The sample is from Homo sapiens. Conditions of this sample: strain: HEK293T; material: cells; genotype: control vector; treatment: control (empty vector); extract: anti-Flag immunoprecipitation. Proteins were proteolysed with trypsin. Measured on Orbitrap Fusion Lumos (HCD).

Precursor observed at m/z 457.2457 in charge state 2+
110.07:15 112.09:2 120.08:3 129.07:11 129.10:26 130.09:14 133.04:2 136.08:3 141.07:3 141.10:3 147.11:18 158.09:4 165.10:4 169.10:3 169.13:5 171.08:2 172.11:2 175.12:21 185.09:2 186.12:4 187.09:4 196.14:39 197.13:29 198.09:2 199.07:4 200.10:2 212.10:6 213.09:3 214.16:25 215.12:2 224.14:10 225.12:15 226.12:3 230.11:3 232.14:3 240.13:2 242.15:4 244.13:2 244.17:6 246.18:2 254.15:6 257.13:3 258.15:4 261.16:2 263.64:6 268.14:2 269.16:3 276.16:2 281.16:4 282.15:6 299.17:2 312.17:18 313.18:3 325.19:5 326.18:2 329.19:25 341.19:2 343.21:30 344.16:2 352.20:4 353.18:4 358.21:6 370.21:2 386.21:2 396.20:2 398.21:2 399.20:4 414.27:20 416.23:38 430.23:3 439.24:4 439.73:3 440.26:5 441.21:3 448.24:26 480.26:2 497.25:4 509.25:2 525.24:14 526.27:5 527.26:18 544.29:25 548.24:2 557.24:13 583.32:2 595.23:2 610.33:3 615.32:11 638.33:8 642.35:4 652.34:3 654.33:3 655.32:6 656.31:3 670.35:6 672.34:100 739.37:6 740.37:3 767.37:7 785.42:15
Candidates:
* QLGAQSPGR (99%)
Modified residues: none | Chemical formula: C37H64N14O13 | Theoretical neutral mass: 912.4777 Da | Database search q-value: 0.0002 | Measured neutral mass: 912.477 Da | Order taken from the database: none
Peak identities: y7 = 672.34, y4 = 416.23, prec-H2O^2 = 448.24, y5 = 544.29, a2 = 214.16, y3 = 329.19, y1 = 175.12, y3-NH3 = 312.17, y5-NH3 = 527.26, b2-NH3 = 225.12, y8 = 785.42, y6 = 615.32, int(GA) = 129.07, b2-H2O = 224.14, b8 = 739.37, b3-NH3 = 282.15, y5-H2O^2 = 263.64, y7-NH3 = 655.32, y4-NH3 = 399.20, b4-NH3 = 353.18, b2 = 242.15, b3-H2O = 281.16, y1-NH3 = 158.09, b4-H2O = 352.20, y2 = 232.14, y7-H2O = 654.33, int(GAQ) = 257.13, y4-NH3^2 = 200.10, int(SP) = 185.09, b3 = 299.17, y4-H2O = 398.21, R-NH3 immonium = 112.09, int(GAQS) = 344.16, b5-H2O = 480.26, b4 = 370.21